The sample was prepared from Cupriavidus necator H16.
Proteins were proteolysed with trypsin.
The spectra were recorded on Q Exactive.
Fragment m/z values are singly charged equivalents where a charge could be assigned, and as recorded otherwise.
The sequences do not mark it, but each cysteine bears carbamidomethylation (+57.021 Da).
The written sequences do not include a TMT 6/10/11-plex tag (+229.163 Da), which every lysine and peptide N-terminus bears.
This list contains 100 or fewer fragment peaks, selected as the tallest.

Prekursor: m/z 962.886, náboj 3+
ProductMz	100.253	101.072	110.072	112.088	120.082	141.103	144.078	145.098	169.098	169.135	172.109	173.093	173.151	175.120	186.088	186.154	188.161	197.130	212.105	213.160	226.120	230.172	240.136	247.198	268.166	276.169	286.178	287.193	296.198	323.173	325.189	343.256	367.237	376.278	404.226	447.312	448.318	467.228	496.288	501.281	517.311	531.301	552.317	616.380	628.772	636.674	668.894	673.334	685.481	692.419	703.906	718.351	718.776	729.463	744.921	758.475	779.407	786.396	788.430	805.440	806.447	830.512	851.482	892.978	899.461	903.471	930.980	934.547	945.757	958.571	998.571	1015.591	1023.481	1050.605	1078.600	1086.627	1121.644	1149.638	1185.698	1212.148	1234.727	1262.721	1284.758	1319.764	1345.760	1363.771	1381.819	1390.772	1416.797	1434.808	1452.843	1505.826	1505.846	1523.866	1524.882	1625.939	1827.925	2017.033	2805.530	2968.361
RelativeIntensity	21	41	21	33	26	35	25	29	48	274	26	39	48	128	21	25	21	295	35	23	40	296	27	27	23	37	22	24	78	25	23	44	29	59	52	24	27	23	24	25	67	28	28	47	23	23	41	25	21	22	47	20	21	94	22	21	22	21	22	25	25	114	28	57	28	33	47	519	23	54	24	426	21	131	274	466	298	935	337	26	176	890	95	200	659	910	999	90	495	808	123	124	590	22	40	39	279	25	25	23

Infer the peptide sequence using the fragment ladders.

In neutral form, the 3+ precursor at m/z 962.886 has a mass of 2885.636 Da.

With water plus a proton (19.018) as the starting point, the y ladder from the C-terminus reads:
y1 175.120: +156.102 = R
y2 276.169: +101.049 = T
y3 404.226: +128.057 = Q
y4 517.311: +113.085 = L/I
y5 616.380: +99.069 = V
y6 729.463: +113.083 = L/I
y7 830.512: +101.049 = T
y8 958.571: +128.059 = Q
y9 1015.591: +57.020 = G
y10 1086.627: +71.036 = A
y11 1185.698: +99.071 = V
y12 1284.758: +99.060 = V
y13 1381.819: +97.061 = P
From: last y ion; to: whole peptide (MH+); difference: 1504.82 = residues not identified by this step

The b series is read from the N-terminus and starts from a proton (1.007):
b(n) 934.547: +933.540 = residues not identified by this step
b(n) 1078.600: +144.053 = possibly G + S (order not shown)
b(n) 1149.638: +71.038 = A
b(n) 1262.721: +113.083 = L/I
b(n) 1363.771: +101.050 = T
b(n) 1434.808: +71.037 = A
b(n) 1505.846: +71.038 = A

Putting the steps together: {933.540}{144.053}ALTAAPVVAGQTLVLQTR. This is not a full sequence. Read L as L or I.

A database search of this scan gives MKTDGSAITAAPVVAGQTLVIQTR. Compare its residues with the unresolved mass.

- [TMT6plex]-MK[TMT6plex]TD: calculated 933.536, observed 933.540
- GS: calculated 144.053, observed 144.053
Total: 2885.641 Da calculated, 2885.636 Da from the precursor.

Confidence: almost certain
Annotated peaks: 175.12 is y1 | 276.17 is y2 | 404.23 is y3 | 517.31 is y4 | 616.38 is y5 | 729.46 is y6 | 830.51 is y7 | 958.57 is y8 | 1015.59 is y9 | 1086.63 is y10 | 1185.70 is y11 | 1284.76 is y12 | 1381.82 is y13 | 934.55 is b4 | 496.29 is b5 2+ | 1078.60 is b6 | 1149.64 is b7 | 1262.72 is b8 | 1363.77 is b9 | 1434.81 is b10 | 1505.85 is b11 | 851.48 is b13 2+ | 998.57 is y9-NH3 | 1345.76 is b9-H2O | 1416.80 is b10-H2O | 1050.61 is a6 | 1121.64 is a7 | 1234.73 is a8 | 141.10 is internal-AP-CO | 145.10 is internal-TA-CO | 169.10 is internal-AP | 169.14 is internal-PV-CO | 173.09 is internal-TA | 186.09 is internal-GQ | 197.13 is internal-PV | 213.16 is internal-LV | 240.14 is internal-AAP | 268.17 is internal-APV | 286.18 is internal-AIT | 296.20 is internal-PVV | 367.24 is internal-APVV | 552.32 is internal-PVVAGQ | 101.07 is imm Q | 112.09 is imm R-NH3 | 230.17 is cleaved tag